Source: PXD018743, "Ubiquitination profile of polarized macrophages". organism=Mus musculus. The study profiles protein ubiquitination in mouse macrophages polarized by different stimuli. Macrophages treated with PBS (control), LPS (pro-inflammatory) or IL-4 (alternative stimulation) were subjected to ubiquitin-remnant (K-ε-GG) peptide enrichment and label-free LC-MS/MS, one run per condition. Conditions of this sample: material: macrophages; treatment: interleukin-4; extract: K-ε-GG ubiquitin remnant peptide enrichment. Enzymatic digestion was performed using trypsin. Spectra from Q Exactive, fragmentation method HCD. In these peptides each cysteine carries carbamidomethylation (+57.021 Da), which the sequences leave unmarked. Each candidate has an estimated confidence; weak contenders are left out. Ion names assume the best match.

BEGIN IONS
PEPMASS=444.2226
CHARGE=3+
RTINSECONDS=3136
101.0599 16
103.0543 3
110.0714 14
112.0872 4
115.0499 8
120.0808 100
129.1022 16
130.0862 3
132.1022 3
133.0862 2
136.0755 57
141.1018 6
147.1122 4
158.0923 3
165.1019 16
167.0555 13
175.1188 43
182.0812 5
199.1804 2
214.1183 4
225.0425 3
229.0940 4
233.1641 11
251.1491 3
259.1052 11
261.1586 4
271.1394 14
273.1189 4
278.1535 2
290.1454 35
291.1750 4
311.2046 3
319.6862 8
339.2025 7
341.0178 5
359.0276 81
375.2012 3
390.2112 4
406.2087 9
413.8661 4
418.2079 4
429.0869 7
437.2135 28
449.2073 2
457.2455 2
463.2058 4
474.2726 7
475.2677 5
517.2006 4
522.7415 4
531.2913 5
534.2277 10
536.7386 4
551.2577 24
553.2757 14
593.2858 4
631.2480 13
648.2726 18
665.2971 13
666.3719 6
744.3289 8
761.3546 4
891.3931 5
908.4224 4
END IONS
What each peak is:
| m/z | ion |
|---|---|
| 175.12 | y1 |
| 290.15 | y2 |
| 437.21 | y3 |
| 551.26 | y4 |
| 665.30 | y5 |
| 406.21 | b2 |
| 553.28 | b3 |
| 158.09 | y1-NH3 |
| 273.12 | y2-NH3 |
| 534.23 | y4-NH3 |
| 648.27 | y5-NH3 |
| 761.35 | y6-NH3 |
| 908.42 | y7-NH3 |
| 229.09 | int. NN |
| 233.16 | int. FL-CO |
| 261.16 | int. FL |
| 375.20 | int. FLN |
| 390.21 | int. K(gg)F |
| 112.09 | R-NH3 immonium |
| 120.08 | F immonium |
| 136.08 | Y immonium |
Best hit: YK(gg)FLNNFDR
Posterior probability: 99%
Alternatives: none
PTMs: a diglycine remnant of ubiquitin on K2 | Calculated mass: 1329.6466 Da | Mass error: -0.5 ppm | Intensity explained: 53% | Backbone bonds with an ion: 7 of 8 | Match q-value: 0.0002 | Measured neutral mass: 1329.646 Da